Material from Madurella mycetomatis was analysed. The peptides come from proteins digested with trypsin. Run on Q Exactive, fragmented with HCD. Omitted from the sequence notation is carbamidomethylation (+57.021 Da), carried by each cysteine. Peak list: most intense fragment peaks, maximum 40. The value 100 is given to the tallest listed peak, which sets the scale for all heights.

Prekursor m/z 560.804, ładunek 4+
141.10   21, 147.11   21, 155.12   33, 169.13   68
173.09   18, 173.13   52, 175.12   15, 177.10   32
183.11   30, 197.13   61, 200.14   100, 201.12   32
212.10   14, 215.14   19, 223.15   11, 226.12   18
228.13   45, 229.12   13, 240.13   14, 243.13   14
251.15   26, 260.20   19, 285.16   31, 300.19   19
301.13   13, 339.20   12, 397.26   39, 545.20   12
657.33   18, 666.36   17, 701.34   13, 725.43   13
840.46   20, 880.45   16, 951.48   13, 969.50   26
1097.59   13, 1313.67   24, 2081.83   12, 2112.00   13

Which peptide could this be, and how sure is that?
1. NIGFPVVTVSEKEDNTIHLK: 99%

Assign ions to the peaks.
200.14 (a2); 228.13 (b2); 397.26 (y3); 285.16 (b3); 969.50 (y8); 1313.67 (y11); 147.11 (y1); 840.46 (y7); 260.20 (y2); 300.19 (VVT internal); 657.33 (y11++); 951.48 (y8-H2O); 1097.59 (y9); 725.43 (y6)

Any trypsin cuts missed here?
Number missed: 1, directly after K12.

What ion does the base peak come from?
m/z 200.14: a2, the first 2 residues (NI), charge 1+, minus CO.

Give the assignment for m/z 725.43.
Peak at m/z 725.43, assigned y6: the last 6 residues (NTIHLK), charge 1+.

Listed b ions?
b2 and b3.